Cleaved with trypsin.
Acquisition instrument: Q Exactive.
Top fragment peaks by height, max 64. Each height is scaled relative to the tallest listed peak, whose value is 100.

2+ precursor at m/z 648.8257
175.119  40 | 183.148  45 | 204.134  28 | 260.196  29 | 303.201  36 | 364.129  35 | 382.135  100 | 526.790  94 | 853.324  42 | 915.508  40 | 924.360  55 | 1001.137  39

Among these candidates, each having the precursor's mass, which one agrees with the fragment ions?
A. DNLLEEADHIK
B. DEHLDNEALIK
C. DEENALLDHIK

DEHLDNEALIK, listed as B. Matched ions (b and y): 1 for A, 6 for B and 2 for C.

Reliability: very high, 99%
Matched peaks: 260.196 = y_2 | 915.508 = y_8 | 526.790 = y_9^2+ | 382.135 = b_3 | 853.324 = b_7 | 924.360 = b_8 | 364.129 = b_3-H2O